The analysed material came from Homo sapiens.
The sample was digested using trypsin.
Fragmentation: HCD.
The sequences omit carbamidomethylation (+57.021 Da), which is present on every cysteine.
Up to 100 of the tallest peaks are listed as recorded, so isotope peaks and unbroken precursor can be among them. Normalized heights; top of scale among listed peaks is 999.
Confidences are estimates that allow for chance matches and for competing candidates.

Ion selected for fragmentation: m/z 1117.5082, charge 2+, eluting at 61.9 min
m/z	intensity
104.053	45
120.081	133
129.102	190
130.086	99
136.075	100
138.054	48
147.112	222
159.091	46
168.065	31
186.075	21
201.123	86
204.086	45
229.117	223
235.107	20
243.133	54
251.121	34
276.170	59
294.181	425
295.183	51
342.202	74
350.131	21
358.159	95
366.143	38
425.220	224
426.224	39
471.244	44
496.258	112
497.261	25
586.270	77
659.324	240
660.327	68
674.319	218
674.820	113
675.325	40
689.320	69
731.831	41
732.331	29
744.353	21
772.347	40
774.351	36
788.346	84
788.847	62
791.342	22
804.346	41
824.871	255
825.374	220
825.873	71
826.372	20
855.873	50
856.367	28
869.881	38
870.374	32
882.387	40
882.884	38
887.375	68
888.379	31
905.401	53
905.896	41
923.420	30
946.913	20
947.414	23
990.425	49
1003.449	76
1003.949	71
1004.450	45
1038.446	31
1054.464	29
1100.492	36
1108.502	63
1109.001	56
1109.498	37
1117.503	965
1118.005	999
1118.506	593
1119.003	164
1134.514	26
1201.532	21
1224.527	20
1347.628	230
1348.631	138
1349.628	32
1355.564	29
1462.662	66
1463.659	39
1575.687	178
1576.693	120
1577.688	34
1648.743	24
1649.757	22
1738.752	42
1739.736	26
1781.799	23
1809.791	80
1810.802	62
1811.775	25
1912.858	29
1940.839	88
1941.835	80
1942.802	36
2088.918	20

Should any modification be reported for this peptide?
Yes, the following: deamidation on N7.

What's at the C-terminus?
K, lysine.

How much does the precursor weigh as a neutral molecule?
Take the m/z, subtract 1.00728, multiply what remains by 2, and you get 2233.002 Da.

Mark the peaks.
104.053 = imm. M, 120.081 = imm. F, 129.102 = y(1)-18, 130.086 = y(1)-17, 136.075 = imm. Y, 147.112 = y(1), 159.091 = imm. W, 201.123 = a(2), 229.117 = b(2), 235.107 = int YA, 243.133 = int EL, 276.170 = y(2)-18, 294.181 = y(2), 295.183 = y(2) iso1, 342.202 = b(3), 350.131 = int ADY, 358.159 = int LED, 425.220 = y(3), 426.224 = y(3) iso1, 471.244 = b(4), 496.258 = y(4), 497.261 = y(4) iso1, 586.270 = b(5), 659.324 = y(5), 660.327 = y(5) iso1, 674.319 = y(12)^2+, 674.820 = y(12)^2+ iso1, 675.325 = y(12)^2+ iso2, 731.831 = y(13)^2+, 732.331 = y(13)^2+ iso1, 744.353 = a(6), 772.347 = b(6), 774.351 = y(6), 788.346 = b(14)^2+, 788.847 = b(14)^2+ iso1, 824.871 = y(14)^2+, 825.374 = y(14)^2+ iso1, 825.873 = y(14)^2+ iso2, 826.372 = y(14)^2+ iso3, 869.881 = b(15)^2+, 882.387 = y(15)^2+, 882.884 = y(15)^2+ iso1, 887.375 = b(7), 888.379 = b(7) iso1, 905.401 = b(16)^2+, 905.896 = b(16)^2+ iso1, 946.913 = y(16)^2+, 947.414 = y(16)^2+ iso1, 1003.449 = y(17)^2+, 1003.949 = y(17)^2+ iso1, 1004.450 = y(17)^2+ iso2, 1100.492 = b(9), 1108.502 = parent-18^2+, 1109.001 = parent-18^2+ iso1, 1109.498 = parent-18^2+ iso2, 1117.503 = parent^2+, 1118.005 = parent^2+ iso1, 1118.506 = parent^2+ iso2, 1119.003 = parent^2+ iso3, 1134.514 = y(10), 1201.532 = b(10), 1347.628 = y(12), 1348.631 = y(12) iso1, 1349.628 = y(12) iso2, 1462.662 = y(13), 1463.659 = y(13) iso1, 1575.687 = b(14), 1576.693 = b(14) iso1, 1577.688 = b(14) iso2, 1648.743 = y(14), 1649.757 = y(14) iso1, 1738.752 = b(15), 1781.799 = a(16), 1809.791 = b(16), 1810.802 = b(16) iso1, 1940.839 = b(17), 1941.835 = b(17) iso1

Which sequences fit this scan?
VELEDWN(deam)GRTSTADYAMFK (0.99)